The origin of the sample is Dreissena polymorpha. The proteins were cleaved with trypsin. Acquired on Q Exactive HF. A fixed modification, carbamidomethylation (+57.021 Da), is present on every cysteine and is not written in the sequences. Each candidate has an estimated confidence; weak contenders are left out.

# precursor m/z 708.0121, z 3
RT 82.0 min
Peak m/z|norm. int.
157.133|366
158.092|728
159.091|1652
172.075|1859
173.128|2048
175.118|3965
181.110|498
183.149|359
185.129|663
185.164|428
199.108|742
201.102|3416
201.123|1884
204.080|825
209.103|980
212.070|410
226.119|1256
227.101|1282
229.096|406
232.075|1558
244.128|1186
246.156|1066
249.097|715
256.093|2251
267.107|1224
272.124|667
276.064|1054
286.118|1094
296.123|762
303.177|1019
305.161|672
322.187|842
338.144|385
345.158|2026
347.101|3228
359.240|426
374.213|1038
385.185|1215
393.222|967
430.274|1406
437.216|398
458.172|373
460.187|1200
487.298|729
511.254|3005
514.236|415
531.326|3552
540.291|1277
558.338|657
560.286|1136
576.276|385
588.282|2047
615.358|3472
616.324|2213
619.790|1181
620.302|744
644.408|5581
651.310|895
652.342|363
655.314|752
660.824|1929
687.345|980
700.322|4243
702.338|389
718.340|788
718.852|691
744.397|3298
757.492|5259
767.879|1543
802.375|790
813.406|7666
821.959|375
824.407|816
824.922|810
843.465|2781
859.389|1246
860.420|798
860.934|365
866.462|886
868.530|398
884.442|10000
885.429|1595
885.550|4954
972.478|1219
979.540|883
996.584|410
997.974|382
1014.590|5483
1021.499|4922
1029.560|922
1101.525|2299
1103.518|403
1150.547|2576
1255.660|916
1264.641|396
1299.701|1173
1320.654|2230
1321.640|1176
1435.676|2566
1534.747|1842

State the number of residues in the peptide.
The peptide has 18 residues.

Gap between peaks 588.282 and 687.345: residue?
Spacing 99.063 -> valine (V), residue mass 99.068.

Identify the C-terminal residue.
Arginine [R].

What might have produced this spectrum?
KDCAIVDGLEHALCFAFR
Confidence in the match: very strong

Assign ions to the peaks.
884.44 -> y7; 813.41 -> y6; 1021.50 -> y8; 700.32 -> y5; 175.12 -> y1; 347.10 -> int DCA; 511.25 -> y8^2+; 1150.55 -> y9; 1435.68 -> y12; 1101.53 -> b10; 1320.65 -> y11; 588.28 -> b5; 345.16 -> int CAI; 660.82 -> y11^2+; 1534.75 -> y13; 232.08 -> int CA; 767.88 -> y13^2+; 227.10 -> b2-17; 540.29 -> y4; 226.12 -> b2-18; 859.39 -> b8; 267.11 -> int EH; 972.48 -> b9; 460.19 -> int DCAI; 244.13 -> b2; 619.79 -> b11^2+; 560.29 -> a5; 276.06 -> int DC; 209.10 -> int HA; 687.35 -> b6; 393.22 -> y3; 322.19 -> y2; 204.08 -> int CA-28; 824.41 -> y14^2+; 802.38 -> b7; 718.34 -> y12^2+; 655.31 -> b12^2+; 158.09 -> y1-17; 249.10 -> int EH-18; 305.16 -> y2-17; 272.12 -> int VDG; 185.13 -> int AI; 229.10 -> b4-18^2+; 437.22 -> int GLEH; 702.34 -> parent-17^3+; 338.14 -> int EHA; 458.17 -> b4-17; 157.13 -> int AI-28

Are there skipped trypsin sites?
Yes: after K1 (1 in all).

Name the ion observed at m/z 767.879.
m/z 767.879 is identified as y13^2+, representing the last 13 residues (VDGLEHALCFAFR), charge 2+.